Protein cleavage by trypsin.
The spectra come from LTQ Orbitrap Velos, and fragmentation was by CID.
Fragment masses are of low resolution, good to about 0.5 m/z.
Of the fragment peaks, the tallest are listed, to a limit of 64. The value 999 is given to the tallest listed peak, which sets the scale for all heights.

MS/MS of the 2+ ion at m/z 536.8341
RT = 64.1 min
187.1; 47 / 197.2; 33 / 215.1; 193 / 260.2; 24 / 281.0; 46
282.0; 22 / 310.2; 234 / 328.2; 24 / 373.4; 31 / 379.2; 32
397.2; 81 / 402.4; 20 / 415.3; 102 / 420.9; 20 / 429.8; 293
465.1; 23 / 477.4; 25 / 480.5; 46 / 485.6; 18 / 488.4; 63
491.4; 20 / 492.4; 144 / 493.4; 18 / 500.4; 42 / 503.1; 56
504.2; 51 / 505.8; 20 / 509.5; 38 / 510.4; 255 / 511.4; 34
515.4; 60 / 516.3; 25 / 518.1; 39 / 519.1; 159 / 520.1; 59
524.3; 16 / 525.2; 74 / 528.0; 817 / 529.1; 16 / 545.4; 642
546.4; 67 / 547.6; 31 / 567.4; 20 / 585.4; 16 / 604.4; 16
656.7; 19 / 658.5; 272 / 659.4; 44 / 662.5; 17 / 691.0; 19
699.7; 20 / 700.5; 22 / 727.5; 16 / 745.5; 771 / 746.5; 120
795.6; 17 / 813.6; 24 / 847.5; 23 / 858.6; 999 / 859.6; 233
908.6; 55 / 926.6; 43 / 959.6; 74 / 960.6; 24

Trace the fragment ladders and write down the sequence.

The 2+ precursor ion, m/z 536.8341, has neutral mass 1071.654 Da.

y ions read from the C-terminal end; the starting point is water plus a proton (19.018):
y2 260.2: +241.2 = a gap consistent with K/Q + L/I
y4 488.4: +228.2 = a gap consistent with D + L/I, or E + V, or M + P, or N + N
y5 545.4: +57.0 = G
y6 658.5: +113.1 = L/I
y7 745.5: +87.0 = S
y8 858.6: +113.1 = L/I
y9 959.6: +101.0 = T
Taking the last y ion from MH+ leaves 113.1 = L/I

b series, read from the N-terminus, beginning at a proton (1.007):
b2 215.1: +214.1 = a gap consistent with D + V, or L/I + T
b3 328.2: +113.1 = L/I
b4 415.3: +87.1 = S
b6 585.4: +170.1 = a gap consistent with A + V, or G + L/I
b7 700.5: +115.1 = D
b8 813.6: +113.1 = L/I
b9 926.6: +113.0 = L/I
Taking water and the last b ion from MH+ leaves 128.1 = K/Q

matched_peptide = LTISLGDIIK; calculated_mass = 1071.654 Da. The mass differences alone cannot distinguish L from I or K from Q.

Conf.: very strong
Marked peaks:
858.6,y8
528.0,precursor-H2O²⁺
745.5,y7
545.4,y5
429.8,y8²⁺
658.5,y6
510.4,b5-H2O
310.2,b3-H2O
859.6,y8+i
215.1,b2
746.5,y7+i
415.3,b4
397.2,b4-H2O
959.6,y9
546.4,y5+i
488.4,y4
908.6,b9-H2O
187.1,a2
659.4,y6+i
926.6,b9
500.4,a5
511.4,b5-H2O+i
197.2,b2-H2O
960.6,y9+i
328.2,b3
813.6,b8
260.2,y2
700.5,b7
567.4,b6-H2O
585.4,b6